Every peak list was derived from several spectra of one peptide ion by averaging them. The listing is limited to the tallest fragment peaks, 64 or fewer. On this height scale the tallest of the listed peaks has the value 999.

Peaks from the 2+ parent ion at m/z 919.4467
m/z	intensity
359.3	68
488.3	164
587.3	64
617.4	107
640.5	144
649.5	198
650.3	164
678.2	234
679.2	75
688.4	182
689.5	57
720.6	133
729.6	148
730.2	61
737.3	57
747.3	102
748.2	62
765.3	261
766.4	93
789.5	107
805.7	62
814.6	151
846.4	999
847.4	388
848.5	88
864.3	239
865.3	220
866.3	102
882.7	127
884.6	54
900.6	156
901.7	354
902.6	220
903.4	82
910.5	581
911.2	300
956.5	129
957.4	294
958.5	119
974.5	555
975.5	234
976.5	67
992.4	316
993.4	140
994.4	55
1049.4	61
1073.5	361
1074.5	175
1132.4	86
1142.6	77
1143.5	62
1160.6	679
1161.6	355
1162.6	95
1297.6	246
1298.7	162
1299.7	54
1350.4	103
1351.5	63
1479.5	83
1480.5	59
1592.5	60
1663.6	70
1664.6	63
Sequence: Q[-17.0265]VGLC[+57.0215]HSVQGTAEELAR
Posterior probability: 0.99
Share of listed intensity explained: 75% | Protein's organism: Escherichia coli
Peak labels: y3 at 359.3 | y4 at 488.3 | y5 at 617.4 | y12-H2O++ at 640.5 | y12++ at 649.5 | b6 at 678.2 | b6 isotope at 679.2 | y6 at 688.4 | y6 isotope at 689.5 | y13++ at 729.6 | a7 at 737.3 | b7-H2O at 747.3 | b7 at 765.3 | b7 isotope at 766.4 | y7 at 789.5 | y15++ at 814.6 | y8 at 846.4 | y8 isotope at 847.4 | b8 at 864.3 | prec-H2O++ at 910.5 | y9-H2O at 956.5 | y9-NH3 at 957.4 | y9-NH3 isotope at 958.5 | y9 at 974.5 | y9 isotope at 975.5 | b9 at 992.4 | b9 isotope at 993.4 | b10 at 1049.4 | y10 at 1073.5 | y10 isotope at 1074.5 | b11-H2O at 1132.4 | y11-H2O at 1142.6 | y11 at 1160.6 | y11 isotope at 1161.6 | y12 at 1297.6 | y12 isotope at 1298.7 | b14 at 1479.5 | b14 isotope at 1480.5 | b16 at 1663.6 | b16 isotope at 1664.6

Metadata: The sample is from Escherichia coli. MS2 fragmentation method: CID. MS2 resolution: low (0.5 m/z tolerance).